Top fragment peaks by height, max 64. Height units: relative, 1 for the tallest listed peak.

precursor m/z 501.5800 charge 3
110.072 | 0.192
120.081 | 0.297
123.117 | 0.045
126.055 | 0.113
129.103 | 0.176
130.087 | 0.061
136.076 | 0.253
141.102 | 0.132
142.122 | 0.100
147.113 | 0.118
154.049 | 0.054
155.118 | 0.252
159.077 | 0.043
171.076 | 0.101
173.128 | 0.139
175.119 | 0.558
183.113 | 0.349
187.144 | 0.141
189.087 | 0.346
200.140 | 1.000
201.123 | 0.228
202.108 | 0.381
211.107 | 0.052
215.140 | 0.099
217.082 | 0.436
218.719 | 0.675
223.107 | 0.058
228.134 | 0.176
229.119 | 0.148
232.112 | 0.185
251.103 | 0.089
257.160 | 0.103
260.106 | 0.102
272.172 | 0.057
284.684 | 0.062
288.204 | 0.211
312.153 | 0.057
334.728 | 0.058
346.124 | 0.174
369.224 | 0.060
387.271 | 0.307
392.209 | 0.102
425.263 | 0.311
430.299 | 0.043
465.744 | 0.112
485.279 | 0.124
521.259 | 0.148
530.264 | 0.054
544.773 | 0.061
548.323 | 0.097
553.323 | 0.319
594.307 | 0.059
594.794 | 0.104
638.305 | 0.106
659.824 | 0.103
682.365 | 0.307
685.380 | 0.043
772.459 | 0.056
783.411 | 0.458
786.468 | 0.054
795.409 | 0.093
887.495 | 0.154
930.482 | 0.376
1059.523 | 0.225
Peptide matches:
#1 NLSEEFTEQHLR - 99%
Elemental formula: C64H99N19O23; Calculated monoisotopic mass: 1501.7161 Da; Mass error: +1.4 ppm; Cleavages seen: 9 of 11; Protein's organism: Drosophila melanogaster; Residues the ladder does not order: N1-L2, S3-E4
Fragment matches:
200.140 a2
175.119 y1
783.411 y6
217.082 internal SE
930.482 y7
183.113 internal LS-H2O
189.087 internal SE-CO
553.323 y4
425.263 y3
682.365 y5
120.081 imm. F
201.123 internal LS
1059.523 y8
288.204 y2
110.072 imm. H
228.134 b2
346.124 internal SEE
521.259 y8-H2O^2
173.128 internal LS-CO
465.744 y7^2
638.305 y10^2
392.209 y6^2
530.264 y8^2
211.107 b2-NH3

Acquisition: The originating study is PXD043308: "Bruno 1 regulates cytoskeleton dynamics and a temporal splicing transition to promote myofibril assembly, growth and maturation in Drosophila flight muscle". The sample is from Drosophila melanogaster. The sample: material: flight muscle. Digestion of the proteins employed trypsin. The peptide ions were fragmented by HCD; the mass spectrometer was Q Exactive HF.